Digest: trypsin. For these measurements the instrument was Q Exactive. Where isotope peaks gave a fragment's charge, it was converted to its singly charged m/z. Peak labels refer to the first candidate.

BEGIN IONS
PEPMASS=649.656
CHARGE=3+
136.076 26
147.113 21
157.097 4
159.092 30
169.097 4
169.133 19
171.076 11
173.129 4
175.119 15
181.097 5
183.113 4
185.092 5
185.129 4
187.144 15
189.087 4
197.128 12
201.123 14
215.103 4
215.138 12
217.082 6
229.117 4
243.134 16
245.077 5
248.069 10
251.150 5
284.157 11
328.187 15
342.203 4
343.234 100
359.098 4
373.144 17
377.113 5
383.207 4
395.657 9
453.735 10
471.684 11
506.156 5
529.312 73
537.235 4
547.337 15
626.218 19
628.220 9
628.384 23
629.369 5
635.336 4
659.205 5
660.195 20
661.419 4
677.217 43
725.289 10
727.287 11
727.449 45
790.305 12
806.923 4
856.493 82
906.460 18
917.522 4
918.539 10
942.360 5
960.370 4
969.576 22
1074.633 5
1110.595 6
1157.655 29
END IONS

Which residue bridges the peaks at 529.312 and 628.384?
A gap of 99.072 fits valine (V), residue mass 99.068.

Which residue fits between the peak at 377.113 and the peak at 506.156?
Here the gap is 129.043, a match for glutamate (E) with its residue mass of 129.043.

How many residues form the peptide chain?
A total of 17 residues.

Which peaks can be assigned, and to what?
147.113 is y1 | 159.092 is W immonium | 169.133 is internal PV-28 | 171.076 is internal ST-18 | 173.129 is internal IS-28 | 183.113 is internal IS-18 | 187.144 is internal TL-28 | 189.087 is internal ST | 197.128 is internal PV | 201.123 is internal IS | 215.138 is internal TL | 217.082 is internal SE | 229.117 is internal EV | 243.134 is internal LE | 248.069 is b2 | 328.187 is internal EVV | 342.203 is internal LEV | 343.234 is y3 | 359.098 is b3-18 | 377.113 is b3 | 383.207 is internal VWP | 506.156 is b4 | 529.312 is y4 | 628.384 is y5 | 659.205 is b6-18 | 660.195 is b6-17 | 677.217 is b6 | 727.449 is y6 | 790.305 is b7 | 856.493 is y7 | 960.370 is b9-18 | 969.576 is y8 | 1157.655 is y10

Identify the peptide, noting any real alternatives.
C(+57.02)SEENGISTLEVVWPVK
Assignment confidence: 0.99
Not ruled out: none found

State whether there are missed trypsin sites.
Zero.

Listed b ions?
b2, b3, b4, b6 and b7.

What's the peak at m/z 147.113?
m/z 147.113, ion y1, the last residue (K), charge 1+.

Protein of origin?
Lysosome-associated membrane glycoprotein 5 (NEMVEDRAFT_v1g232242, A7RTH6), residues 86 to 102.